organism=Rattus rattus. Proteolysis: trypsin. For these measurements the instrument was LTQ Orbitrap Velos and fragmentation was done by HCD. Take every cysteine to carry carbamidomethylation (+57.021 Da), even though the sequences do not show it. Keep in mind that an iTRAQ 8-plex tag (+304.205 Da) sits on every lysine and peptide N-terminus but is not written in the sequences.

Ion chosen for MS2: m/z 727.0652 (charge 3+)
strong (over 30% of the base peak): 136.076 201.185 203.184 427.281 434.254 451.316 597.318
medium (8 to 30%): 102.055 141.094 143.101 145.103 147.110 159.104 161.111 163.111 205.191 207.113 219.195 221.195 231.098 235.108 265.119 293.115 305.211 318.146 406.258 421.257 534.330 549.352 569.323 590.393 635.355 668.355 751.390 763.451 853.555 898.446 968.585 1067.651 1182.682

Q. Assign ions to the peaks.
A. y1 +K = 451.316 | y4 +FVR = 853.555 | y4(2+) = 427.281 | y5 +D = 968.585 | y6 +V = 1067.651 | y6(2+) = 534.330 | y7 +D = 1182.682 | b1 +E = 434.254 | b2 +Y = 597.318 | b3 +A = 668.355 | b5 +TE = 898.446 | y2-NH3 = 590.393 | b4-H2O = 751.390 | a1 = 406.258 | a2 = 569.323 | internal YA-CO = 207.113 | internal TE = 231.098 | internal YA = 235.108 | imm(E) = 102.055 | imm(Y) = 136.076 | intact tag = 305.211

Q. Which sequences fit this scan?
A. EYATEVDVDFVRK
Match confidence: 99%